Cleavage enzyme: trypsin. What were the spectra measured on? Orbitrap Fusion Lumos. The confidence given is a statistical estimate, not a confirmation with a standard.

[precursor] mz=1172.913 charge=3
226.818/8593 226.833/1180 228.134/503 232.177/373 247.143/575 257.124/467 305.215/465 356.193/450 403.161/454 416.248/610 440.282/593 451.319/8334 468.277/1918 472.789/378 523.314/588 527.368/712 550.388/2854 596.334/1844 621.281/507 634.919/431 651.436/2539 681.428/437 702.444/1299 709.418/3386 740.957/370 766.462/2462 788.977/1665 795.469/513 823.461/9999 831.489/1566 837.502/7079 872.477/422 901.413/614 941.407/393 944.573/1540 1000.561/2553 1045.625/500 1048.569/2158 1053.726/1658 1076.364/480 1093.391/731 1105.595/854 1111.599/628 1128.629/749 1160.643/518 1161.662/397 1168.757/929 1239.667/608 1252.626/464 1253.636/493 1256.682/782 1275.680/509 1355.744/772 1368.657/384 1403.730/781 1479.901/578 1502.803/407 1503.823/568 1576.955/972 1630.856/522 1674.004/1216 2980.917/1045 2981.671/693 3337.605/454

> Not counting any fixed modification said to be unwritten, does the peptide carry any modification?
Yes, the peptide has a TMTpro tag on the N-terminus, oxidation on M8 and a TMTpro tag on K25.

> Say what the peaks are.
451.319 = y1; 550.388 = y2; 651.436 = y3; 766.462 = y4; 837.502 = y5; 1000.561 = y6; 1128.629 = y7; 1256.682 = y8; 1355.744 = y9; 1502.803 = y10; 468.277 = b1; 596.334 = b2; 709.418 = b3; 823.461 = b4; 1048.569 = b6; 1105.595 = b7; 1252.626 = b8; 1111.599 = y7-NH3; 440.282 = a1; 681.428 = a3; 795.469 = a4; 228.134 = int LN; 247.143 = int VF; 257.124 = int QQ; 356.193 = int QLN; 305.215 = cleaved tag; 1253.636 = b8 M+1

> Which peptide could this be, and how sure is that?
[+304.2071]-YQLNPQGM[+15.9949]DTSNMDVFVQQYADTVK[+304.2071]
Match confidence: 95%
Other possibilities: none in contention